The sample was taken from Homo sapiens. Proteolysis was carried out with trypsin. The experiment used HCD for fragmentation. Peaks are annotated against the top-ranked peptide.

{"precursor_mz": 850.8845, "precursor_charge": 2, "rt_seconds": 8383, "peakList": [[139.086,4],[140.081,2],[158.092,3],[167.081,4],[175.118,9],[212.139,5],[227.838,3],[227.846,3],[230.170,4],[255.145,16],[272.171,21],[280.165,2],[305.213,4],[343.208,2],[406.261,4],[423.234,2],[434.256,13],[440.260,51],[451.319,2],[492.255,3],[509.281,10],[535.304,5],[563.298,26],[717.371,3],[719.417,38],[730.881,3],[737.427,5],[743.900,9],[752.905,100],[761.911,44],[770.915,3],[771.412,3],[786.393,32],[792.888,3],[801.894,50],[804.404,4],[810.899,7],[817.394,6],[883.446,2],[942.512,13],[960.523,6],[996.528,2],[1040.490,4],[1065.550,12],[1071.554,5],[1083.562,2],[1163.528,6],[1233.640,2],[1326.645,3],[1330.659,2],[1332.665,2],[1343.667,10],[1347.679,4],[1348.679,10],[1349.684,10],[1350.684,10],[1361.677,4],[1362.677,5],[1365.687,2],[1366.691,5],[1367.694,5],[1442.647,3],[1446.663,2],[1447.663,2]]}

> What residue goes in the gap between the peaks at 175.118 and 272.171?
The peaks are 97.053 apart, matching proline (P) with residue mass 97.053.

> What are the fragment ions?
y(1) +R = 175.118; y(2) +P = 272.171; y(3) +A = 343.208; y(4) +P = 440.260; y(7) +PLS[+79.9663] = 817.394; b(1) +[+304.2071]-E = 434.256; b(2) +E = 563.298; b(4) +PG = 717.371; y(1)-NH3 = 158.092; y(2)-NH3 = 255.145; y(4)-NH3 = 423.234; y(5)-H3PO4 = 509.281; y(7)-H3PO4 = 719.417; y(10)-H3PO4 = 1040.490; b(5)-H3PO4 = 786.393; b(6)-H3PO4 = 883.446; b(7)-H3PO4 = 996.528; b(8)-H3PO4 = 1163.528; a(1) = 406.261; a(2) = 535.304; parent-H3PO4^2+ = 801.894; intact tag = 305.213

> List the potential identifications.
[+304.2071]-EEPGS[+79.9663]PLS[+79.9663]PAPR [very high]

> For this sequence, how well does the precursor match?
The calculated m/z equals 850.8845; accordingly, the error equals 0.0 ppm.

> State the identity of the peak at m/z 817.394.
m/z 817.394 is labelled y(7), which refers to the last 7 residues (PLSPAPR), charge 1+.